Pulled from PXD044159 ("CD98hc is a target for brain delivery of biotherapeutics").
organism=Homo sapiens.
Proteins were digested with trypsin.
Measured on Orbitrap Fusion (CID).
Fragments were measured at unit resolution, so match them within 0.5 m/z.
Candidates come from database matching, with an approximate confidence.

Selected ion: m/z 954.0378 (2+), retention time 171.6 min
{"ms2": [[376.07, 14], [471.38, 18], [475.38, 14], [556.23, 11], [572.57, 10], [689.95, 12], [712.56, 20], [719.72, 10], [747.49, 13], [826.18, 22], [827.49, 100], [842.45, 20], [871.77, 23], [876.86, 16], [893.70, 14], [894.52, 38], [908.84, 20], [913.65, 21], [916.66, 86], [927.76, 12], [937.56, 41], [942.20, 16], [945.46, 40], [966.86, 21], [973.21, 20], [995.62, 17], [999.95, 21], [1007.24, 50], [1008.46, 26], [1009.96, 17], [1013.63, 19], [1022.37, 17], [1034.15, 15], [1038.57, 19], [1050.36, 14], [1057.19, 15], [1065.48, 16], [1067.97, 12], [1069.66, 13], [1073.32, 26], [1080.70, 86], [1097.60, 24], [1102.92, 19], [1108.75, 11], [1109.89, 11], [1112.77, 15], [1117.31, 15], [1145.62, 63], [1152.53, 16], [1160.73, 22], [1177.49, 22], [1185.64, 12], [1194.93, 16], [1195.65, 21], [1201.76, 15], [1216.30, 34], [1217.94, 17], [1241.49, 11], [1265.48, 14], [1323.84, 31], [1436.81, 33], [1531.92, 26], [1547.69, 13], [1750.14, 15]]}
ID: [TMT6plex]-IQIQDWFSNGIK[TMT6plex] (0.99)
PTMs: a TMT 6/10/11-plex tag on the N-terminus and a TMT 6/10/11-plex tag on K12 | Chemical formula: C83[13C]8H141N19[15N]2O23 | Theoretical neutral mass: 1906.0718 Da | Intensity explained: 32% | Cleavages seen: 7 of 11 | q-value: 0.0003 | Protein's organism: Homo sapiens | Observed mass: 1906.061 Da
Fragment assignments: y5+ at 747.49, y6+ at 894.52, y7+ at 1080.70, y8+ at 1195.65, y9+ at 1323.84, y10+ at 1436.81, b2+ at 471.38, b4+ at 712.56, b5+ at 827.49, b6+ at 1013.63, b7+ at 1160.73, b11+ at 1531.92, b6-H2O+ at 995.62, precursor-H2O++ at 945.46